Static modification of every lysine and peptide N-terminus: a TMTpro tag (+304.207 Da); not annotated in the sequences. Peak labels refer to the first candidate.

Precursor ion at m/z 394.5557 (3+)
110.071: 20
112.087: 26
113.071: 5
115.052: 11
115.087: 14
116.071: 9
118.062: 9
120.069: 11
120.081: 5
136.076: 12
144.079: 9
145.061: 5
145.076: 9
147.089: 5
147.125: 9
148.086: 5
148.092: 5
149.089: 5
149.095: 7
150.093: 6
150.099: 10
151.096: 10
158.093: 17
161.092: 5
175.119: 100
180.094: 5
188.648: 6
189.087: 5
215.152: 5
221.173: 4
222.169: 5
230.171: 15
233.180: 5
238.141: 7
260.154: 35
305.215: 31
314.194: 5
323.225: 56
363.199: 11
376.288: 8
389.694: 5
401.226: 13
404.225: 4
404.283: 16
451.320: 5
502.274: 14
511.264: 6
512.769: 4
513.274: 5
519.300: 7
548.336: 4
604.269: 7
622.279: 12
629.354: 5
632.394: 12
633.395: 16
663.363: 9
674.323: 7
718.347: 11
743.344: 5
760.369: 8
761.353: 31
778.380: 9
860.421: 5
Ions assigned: 175.119 y1 +R | 519.300 y4 +TSR | 260.154 y4++ | 778.380 y7 +SGN[+0.9840] | 389.694 y7++ | 404.283 b1 +V | 548.336 b3 +SG | 663.363 b4 +N[+0.9840] | 158.093 y1-NH3 | 314.194 y2-NH3 | 401.226 y3-NH3 | 502.274 y4-NH3 | 674.323 y6-NH3 | 760.369 y7-H2O | 761.353 y7-NH3 | 376.288 a1 | 112.087 immonium R-NH3 | 305.215 tag ion
First choice: VSGN[+0.9840]TSRR
Conf.: fairly confident
Modifications: deamidation on N4
Calculated monoisotopic mass: 1180.6485 Da
Matched intensity: 46%
Backbone bonds with an ion: 4 of 7
Protein's organism: Homo sapiens
Neutral mass: 1180.645 Da

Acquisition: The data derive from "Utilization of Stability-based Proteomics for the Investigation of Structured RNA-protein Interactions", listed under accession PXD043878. Sampled organism(s): Homo sapiens. Sample conditions: strain: LNCaP; material: nuclear lysate. Proteolysis: trypsin. Mass spectrometer Orbitrap Exploris 480, fragmentation HCD.